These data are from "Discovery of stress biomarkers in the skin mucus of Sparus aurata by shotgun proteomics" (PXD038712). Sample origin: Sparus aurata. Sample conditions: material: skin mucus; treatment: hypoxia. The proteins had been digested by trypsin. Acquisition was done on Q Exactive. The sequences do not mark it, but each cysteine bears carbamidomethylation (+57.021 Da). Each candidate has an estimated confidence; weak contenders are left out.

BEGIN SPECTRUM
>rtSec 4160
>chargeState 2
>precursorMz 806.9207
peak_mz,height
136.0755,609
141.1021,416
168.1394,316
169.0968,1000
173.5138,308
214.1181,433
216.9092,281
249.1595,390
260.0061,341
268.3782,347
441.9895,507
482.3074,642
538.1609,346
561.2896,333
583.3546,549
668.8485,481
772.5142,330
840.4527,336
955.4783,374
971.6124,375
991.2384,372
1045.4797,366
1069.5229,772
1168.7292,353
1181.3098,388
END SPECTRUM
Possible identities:
1. LYPAVNENETPLPR (0.90)
PTMs: none
Molecular formula: C72H113N19O23
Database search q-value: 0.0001
From protein: RAN binding protein 9 (RANBP9, A0A671X349)
Neutral mass: 1611.827 Da
Order not fixed by the main ion series: L1-Y2, P3-V5, E7-E9, P11-R14
Assigned peaks: y9 at 1069.52, y4 at 482.31, imm(Y) at 136.08, y5 at 583.35, y12++ at 668.85, a2 at 249.16, y8 at 955.48